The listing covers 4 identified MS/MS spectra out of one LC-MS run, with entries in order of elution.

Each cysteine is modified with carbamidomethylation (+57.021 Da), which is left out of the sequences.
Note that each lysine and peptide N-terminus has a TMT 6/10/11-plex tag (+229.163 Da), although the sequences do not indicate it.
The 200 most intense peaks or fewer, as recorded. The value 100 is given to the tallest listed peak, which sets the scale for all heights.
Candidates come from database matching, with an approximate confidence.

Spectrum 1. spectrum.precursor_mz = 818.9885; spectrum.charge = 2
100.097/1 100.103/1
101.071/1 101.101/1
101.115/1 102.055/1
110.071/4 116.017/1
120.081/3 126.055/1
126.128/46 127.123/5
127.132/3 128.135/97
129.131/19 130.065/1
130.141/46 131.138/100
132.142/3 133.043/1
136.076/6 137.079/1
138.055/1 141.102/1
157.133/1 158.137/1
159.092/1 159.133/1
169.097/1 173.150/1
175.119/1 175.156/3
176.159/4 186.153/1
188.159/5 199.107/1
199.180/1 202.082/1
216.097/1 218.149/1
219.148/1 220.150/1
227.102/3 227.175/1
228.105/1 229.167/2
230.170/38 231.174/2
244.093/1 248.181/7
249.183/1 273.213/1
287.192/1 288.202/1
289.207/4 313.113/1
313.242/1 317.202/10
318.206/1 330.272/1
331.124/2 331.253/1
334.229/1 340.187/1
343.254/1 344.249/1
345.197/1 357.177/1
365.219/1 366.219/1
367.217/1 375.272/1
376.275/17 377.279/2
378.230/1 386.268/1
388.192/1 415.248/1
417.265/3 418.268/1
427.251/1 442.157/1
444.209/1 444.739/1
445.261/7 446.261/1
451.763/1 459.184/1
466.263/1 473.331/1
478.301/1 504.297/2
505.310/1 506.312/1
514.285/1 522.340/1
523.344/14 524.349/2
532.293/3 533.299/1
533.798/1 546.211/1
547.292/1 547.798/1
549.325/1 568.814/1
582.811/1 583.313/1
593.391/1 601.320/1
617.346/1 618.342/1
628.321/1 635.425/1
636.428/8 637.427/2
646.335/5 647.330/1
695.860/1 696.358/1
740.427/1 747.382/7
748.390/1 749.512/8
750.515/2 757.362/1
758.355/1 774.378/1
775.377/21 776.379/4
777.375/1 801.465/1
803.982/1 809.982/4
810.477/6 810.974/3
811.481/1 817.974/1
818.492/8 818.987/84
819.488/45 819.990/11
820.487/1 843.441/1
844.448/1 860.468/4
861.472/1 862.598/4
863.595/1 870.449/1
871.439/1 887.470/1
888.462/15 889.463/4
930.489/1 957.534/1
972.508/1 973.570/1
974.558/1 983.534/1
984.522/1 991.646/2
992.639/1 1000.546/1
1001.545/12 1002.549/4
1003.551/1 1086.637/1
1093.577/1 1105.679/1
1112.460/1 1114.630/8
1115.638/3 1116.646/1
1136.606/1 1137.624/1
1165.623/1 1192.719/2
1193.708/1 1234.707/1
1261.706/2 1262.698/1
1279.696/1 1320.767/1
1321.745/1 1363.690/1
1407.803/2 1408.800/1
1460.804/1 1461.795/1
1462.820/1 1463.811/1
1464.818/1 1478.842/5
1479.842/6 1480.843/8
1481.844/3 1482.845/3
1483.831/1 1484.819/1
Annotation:
101.071  imm Q
102.055  imm E
120.081  imm F
126.128  tag reporter
127.123  tag reporter
127.132  tag reporter
128.135  tag reporter
129.131  tag reporter
130.141  tag reporter
131.138  tag reporter
132.142  tag reporter M+1
199.180  IL-CO internal
202.082  SN internal
216.097  QS internal
227.175  IL internal
230.170  tag ion
231.174  tag ion M+1
244.093  NE internal
289.207  a1
313.113  SNE-H2O internal
317.202  b1
318.206  b1 M+1
331.124  SNE internal
357.177  NEI internal
376.275  y1
377.279  y1 M+1
417.265  a2
418.268  a2 M+1
427.251  b2-H2O
444.209  SNEI internal
445.261  b2
446.261  b2 M+1
459.184  QSNE internal
504.297  a3
514.285  b3-H2O
523.344  y2
524.349  y2 M+1
532.293  b3
533.299  b3 M+1
618.342  a4
628.321  b4-H2O
636.428  y3
637.427  y3 M+1
646.335  b4
747.382  a5
748.390  a5 M+1
749.512  y4
750.515  y4 M+1
757.362  b5-H2O
758.355  b5-NH3
775.377  b5
776.379  b5 M+1
777.375  b5 M+2
809.982  parent-H2O^2
810.477  parent-NH3^2
810.974  parent-NH3^2 M+1
811.481  parent-NH3^2 M+2
818.987  parent^2
819.488  parent^2 M+1
819.990  parent^2 M+2
820.487  parent^2 M+3
860.468  a6
861.472  a6 M+1
862.598  y5
863.595  y5 M+1
870.449  b6-H2O
871.439  b6-NH3
888.462  b6
889.463  b6 M+1
983.534  b7-H2O
984.522  b7-NH3
991.646  y6
1001.545  b7
1002.549  b7 M+1
1003.551  b7 M+2
1086.637  a8
1105.679  y7
1114.630  b8
1115.638  b8 M+1
1116.646  b8 M+2
1192.719  y8
1261.706  b9
1320.767  y9
Suggested sequence: SQSNEILLFK
Confidence in the match: 0.99
Calculated mass: 1635.9602 Da | Residues whose order the peaks leave open: none

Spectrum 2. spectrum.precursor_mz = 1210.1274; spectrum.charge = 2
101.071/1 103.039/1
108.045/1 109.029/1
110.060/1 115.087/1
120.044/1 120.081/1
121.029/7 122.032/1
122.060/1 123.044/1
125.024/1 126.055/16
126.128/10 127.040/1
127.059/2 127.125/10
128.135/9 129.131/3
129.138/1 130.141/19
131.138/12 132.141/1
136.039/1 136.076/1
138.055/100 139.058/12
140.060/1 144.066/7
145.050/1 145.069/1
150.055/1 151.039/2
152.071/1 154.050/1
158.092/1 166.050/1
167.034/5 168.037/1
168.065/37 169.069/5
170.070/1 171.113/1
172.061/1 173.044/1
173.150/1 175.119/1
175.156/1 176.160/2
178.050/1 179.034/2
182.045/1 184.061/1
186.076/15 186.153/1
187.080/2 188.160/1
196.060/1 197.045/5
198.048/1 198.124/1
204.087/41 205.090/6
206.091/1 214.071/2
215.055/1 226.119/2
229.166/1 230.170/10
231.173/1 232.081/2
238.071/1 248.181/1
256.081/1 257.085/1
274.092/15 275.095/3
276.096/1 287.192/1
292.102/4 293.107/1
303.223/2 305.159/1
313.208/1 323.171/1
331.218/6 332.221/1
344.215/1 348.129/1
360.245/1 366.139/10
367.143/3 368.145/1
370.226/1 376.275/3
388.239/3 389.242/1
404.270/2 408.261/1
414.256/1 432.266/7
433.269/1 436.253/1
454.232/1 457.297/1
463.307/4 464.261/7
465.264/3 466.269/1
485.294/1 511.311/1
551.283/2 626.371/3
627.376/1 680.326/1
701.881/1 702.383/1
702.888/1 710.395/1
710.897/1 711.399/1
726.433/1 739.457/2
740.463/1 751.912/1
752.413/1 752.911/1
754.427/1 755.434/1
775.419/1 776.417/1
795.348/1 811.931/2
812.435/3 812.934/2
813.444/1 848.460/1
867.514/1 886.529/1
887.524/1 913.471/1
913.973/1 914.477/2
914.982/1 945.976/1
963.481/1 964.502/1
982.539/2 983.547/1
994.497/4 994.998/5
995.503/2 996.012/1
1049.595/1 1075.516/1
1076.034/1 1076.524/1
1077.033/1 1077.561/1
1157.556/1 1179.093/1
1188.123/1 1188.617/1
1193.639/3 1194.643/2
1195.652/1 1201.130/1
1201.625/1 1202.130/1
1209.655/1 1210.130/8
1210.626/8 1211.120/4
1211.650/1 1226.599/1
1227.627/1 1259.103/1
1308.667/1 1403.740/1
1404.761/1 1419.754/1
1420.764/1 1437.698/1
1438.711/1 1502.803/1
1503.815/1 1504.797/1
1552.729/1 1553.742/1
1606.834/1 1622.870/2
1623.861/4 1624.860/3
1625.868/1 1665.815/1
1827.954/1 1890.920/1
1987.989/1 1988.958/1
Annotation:
101.071  imm Q
120.081  imm F
126.128  tag reporter
127.125  tag reporter
128.135  tag reporter
129.131  tag reporter
129.138  tag reporter
130.141  tag reporter
131.138  tag reporter
132.141  tag reporter M+1
136.076  imm Y
230.170  tag ion
231.173  tag ion M+1
303.223  a1
331.218  b1
332.221  b1 M+1
376.275  y1
404.270  a2
414.256  b2-H2O
432.266  b2
433.269  b2 M+1
463.307  y2
511.311  b3-H2O
626.371  b4
627.376  b4 M+1
726.433  a5
739.457  y4
740.463  y4 M+1
754.427  b5
755.434  b5 M+1
867.514  b6
886.529  y5
887.524  y5 M+1
945.976  y14^2
982.539  b7
983.547  b7 M+1
994.497  y15^2
994.998  y15^2 M+1
995.503  y15^2 M+2
996.012  y15^2 M+3
1049.595  y6
1193.639  y8
1194.643  y8 M+1
1195.652  y8 M+2
1201.130  parent-H2O^2
1201.625  parent-H2O^2 M+1
1202.130  parent-H2O^2 M+2
1210.130  parent^2
1210.626  parent^2 M+1
1211.120  parent^2 M+2
1226.599  b9
1308.667  y9
1437.698  y10
1438.711  y10 M+1
1552.729  y11
1553.742  y11 M+1
1665.815  y12
1890.920  y14
1987.989  y15
Suggested sequence: TTPPQLDEDGSYFLYSK
Confidence in the match: 0.90
Calculated mass: 2418.2361 Da | Residues whose order the peaks leave open: G10-S11, L14-Y15

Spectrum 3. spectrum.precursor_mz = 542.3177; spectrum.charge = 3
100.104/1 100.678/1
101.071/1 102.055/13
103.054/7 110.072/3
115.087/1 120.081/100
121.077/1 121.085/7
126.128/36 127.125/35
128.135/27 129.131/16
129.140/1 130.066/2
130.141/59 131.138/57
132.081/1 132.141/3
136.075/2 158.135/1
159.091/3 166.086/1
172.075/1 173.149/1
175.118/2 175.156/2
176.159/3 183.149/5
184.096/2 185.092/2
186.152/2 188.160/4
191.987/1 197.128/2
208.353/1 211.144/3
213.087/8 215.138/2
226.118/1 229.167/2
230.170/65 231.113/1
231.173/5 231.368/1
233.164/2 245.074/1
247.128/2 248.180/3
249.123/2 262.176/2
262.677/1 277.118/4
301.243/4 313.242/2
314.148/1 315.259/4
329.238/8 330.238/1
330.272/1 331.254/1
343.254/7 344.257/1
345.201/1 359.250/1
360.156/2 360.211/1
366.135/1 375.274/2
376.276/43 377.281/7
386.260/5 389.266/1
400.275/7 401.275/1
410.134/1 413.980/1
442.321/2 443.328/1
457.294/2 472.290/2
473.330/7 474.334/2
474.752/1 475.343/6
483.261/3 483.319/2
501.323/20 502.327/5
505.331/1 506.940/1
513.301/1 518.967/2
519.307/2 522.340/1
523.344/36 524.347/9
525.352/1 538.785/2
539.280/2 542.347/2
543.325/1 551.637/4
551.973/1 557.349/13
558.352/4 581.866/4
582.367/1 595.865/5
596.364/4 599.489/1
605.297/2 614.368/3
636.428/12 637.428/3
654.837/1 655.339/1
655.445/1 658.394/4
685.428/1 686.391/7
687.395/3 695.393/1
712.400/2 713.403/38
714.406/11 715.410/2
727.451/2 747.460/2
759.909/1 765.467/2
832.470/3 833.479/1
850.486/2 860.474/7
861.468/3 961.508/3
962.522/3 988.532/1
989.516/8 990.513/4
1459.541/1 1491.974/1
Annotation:
102.055  imm E
120.081  imm F
121.085  imm F M+1
126.128  tag reporter
127.125  tag reporter
128.135  tag reporter
129.131  tag reporter
129.140  tag reporter
130.141  tag reporter
131.138  tag reporter
132.141  tag reporter M+1
185.092  PD-CO internal
213.087  PD internal
230.170  tag ion
231.173  tag ion M+1
249.123  FE-CO internal
262.176  y2^2
277.118  FE internal
315.259  a1
343.254  b1
344.257  b1 M+1
359.250  y1-NH3
360.156  PDF internal
376.276  y1
377.281  y1 M+1
400.275  b2
401.275  b2 M+1
473.330  a3
474.334  a3 M+1
501.323  b3
502.327  b3 M+1
505.331  y2-H2O
523.344  y2
524.347  y2 M+1
525.352  y2 M+2
636.428  y3
637.428  y3 M+1
695.393  b5-H2O
713.403  b5
714.406  b5 M+1
715.410  b5 M+2
747.460  y4-H2O
765.467  y4
860.474  b6
989.516  b7
990.513  b7 M+1
Suggested sequence: LGTPDFELFK
Confidence in the match: 0.99
Calculated mass: 1623.9278 Da | Residues whose order the peaks leave open: P4-D5

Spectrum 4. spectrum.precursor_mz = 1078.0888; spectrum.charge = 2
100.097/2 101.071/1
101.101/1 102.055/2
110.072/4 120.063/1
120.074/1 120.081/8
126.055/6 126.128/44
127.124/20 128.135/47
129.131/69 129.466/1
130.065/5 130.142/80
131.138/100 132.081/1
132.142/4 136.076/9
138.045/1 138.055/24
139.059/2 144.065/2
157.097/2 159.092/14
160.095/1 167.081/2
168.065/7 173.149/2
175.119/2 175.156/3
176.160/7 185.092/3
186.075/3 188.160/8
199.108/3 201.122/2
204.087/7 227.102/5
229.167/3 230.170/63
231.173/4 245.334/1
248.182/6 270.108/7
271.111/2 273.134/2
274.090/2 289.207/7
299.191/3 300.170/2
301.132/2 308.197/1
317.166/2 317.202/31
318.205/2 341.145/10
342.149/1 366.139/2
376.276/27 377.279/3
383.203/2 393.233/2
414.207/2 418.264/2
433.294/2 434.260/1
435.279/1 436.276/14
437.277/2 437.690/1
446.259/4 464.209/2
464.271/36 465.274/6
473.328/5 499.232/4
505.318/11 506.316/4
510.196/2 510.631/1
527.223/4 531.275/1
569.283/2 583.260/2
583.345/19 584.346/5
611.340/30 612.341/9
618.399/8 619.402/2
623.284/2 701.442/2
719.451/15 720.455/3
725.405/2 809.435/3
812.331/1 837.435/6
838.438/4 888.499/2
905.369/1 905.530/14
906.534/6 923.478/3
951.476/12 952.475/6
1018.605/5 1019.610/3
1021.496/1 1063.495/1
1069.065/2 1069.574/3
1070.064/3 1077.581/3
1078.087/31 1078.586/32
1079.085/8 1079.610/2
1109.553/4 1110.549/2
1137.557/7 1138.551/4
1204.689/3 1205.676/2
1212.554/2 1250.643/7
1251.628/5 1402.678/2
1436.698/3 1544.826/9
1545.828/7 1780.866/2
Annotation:
102.055  imm E
120.081  imm F
126.128  tag reporter
127.124  tag reporter
128.135  tag reporter
129.131  tag reporter
130.142  tag reporter
131.138  tag reporter
132.142  tag reporter M+1
159.092  imm W
160.095  imm W M+1
199.108  PE-CO internal
227.102  PE internal
230.170  tag ion
231.173  tag ion M+1
273.134  NW-CO internal
289.207  a1
300.170  WL internal
301.132  NW internal
317.202  b1
318.205  b1 M+1
341.145  PEN internal
342.149  PEN internal M+1
376.276  y1
377.279  y1 M+1
436.276  a2
437.277  a2 M+1
446.259  b2-H2O
464.271  b2
465.274  b2 M+1
505.318  y2
527.223  PENW internal
583.345  a3
584.346  a3 M+1
611.340  b3
612.341  b3 M+1
618.399  y3
619.402  y3 M+1
701.442  y4-H2O
719.451  y4
720.455  y4 M+1
809.435  a5
837.435  b5
838.438  b5 M+1
888.499  y5-NH3
905.530  y5
906.534  y5 M+1
923.478  a6
951.476  b6
952.475  b6 M+1
1018.605  y6
1019.610  y6 M+1
1069.574  parent-NH3^2
1078.087  parent^2
1078.586  parent^2 M+1
1079.085  parent^2 M+2
1137.557  b7
1138.551  b7 M+1
1204.689  y7
1250.643  b8
1544.826  y10
1545.828  y10 M+1
Suggested sequence: SFFPENWLWTLEK
Confidence in the match: 0.99
Calculated mass: 2154.1556 Da | Residues whose order the peaks leave open: P4-E5

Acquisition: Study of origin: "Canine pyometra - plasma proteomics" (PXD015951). Derived from Canis lupus familiaris. The sample: material: blood plasma. Proteins were subjected to digestion with trypsin. Instrument | Q Exactive Plus.